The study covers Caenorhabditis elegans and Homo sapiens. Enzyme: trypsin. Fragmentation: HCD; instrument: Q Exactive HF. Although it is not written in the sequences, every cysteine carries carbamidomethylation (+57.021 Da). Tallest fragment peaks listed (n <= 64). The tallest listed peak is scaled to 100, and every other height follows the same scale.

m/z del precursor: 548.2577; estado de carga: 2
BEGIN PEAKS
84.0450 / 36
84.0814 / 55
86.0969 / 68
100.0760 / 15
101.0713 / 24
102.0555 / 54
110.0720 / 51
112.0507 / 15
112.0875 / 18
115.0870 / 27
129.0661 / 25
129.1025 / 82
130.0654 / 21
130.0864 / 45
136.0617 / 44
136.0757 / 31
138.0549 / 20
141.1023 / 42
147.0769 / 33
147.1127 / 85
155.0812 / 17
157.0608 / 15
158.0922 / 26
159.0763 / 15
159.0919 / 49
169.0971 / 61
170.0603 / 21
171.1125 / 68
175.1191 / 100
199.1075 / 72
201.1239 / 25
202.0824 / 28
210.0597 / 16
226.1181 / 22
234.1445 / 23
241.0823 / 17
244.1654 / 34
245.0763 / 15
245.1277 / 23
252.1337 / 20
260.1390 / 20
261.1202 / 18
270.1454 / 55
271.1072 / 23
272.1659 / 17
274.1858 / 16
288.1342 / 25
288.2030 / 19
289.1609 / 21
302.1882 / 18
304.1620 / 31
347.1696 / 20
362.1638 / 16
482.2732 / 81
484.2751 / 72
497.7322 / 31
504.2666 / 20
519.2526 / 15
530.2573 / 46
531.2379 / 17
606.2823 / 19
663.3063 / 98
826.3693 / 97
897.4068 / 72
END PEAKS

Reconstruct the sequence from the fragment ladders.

Converting the precursor at m/z 548.2577 (2+) to neutral mass gives 1094.501 Da.

y ladder, starting at 19.018 for water plus a proton, read from the C-terminus:
y1 175.1191: +156.1013 = R
y 289.1609: +114.0418 = tentatively N, or G + G
y 519.2526: +230.0917 = a gap consistent with E + T, or M + V
y 606.2823: +87.0297 = S
y 663.3063: +57.0240 = G
y 826.3693: +163.0630 = Y
y 897.4068: +71.0375 = A
Delta mass, final y ion to intact peptide (MH+): 198.10 = a gap consistent with P + T

The b-ion series, read from the N-terminus, with a start of 1.007 (one proton):
b2 199.1075: +198.1002 = a gap consistent with P + T
b3 270.1454: +71.0379 = A

That gives <gap 198.1002>AYGS<gap 230.0917><gap 114.0418>R; these steps do not settle the rest.

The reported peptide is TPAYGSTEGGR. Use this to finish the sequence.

TP accounts for the 198.1002 gap (calc. 198.100).
TE accounts for the 230.0917 gap (calc. 230.090).
GG accounts for the 114.0418 gap (calc. 114.043).
The peptide's calculated mass is 1094.499 Da.

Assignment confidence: confident
Labelled peaks:
y(1): 175.12
y(3): 289.16
y(5): 519.25
y(6): 606.28
y(7): 663.31
y(8): 826.37
y(9): 897.41
y(10)(2+): 497.73
b(2): 199.11
b(3): 270.15
y(1)-NH3: 158.09
b(3)-H2O: 252.13
a(2): 171.11
immonium E-H2O: 84.05
immonium E: 102.06
immonium R-NH3: 112.09
immonium Y: 136.08